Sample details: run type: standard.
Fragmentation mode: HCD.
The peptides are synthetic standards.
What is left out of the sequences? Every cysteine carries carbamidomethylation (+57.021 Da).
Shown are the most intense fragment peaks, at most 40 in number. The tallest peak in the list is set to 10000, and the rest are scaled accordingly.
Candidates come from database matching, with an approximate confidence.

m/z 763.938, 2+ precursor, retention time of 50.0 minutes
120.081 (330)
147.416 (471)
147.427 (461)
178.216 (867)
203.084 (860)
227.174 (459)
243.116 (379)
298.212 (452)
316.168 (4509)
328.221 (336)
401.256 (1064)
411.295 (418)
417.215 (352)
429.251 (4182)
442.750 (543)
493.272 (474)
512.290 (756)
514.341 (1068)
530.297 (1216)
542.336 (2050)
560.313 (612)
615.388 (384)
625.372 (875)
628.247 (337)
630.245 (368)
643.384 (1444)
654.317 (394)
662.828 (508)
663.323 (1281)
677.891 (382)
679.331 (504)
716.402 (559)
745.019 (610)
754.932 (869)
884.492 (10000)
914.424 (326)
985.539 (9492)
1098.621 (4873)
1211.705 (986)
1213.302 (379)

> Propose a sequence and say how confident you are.
MALLITPAGVATVNR [0.99]

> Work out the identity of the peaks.
mz,ion
203.084,b2
227.174,internal-LL
298.212,internal-ALL
316.168,b3
328.221,internal-LIT
401.256,a4
411.295,internal-ALLI
429.251,b4
442.750,y9^2
493.272,y10^2
514.341,a5
542.336,b5
560.313,y5
615.388,a6
625.372,b6-H2O
643.384,b6
716.402,y7
754.932,p-H2O^2
884.492,y9
985.539,y10
1098.621,y11
1211.705,y12

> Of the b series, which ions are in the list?
b2, b3, b4, b5 and b6.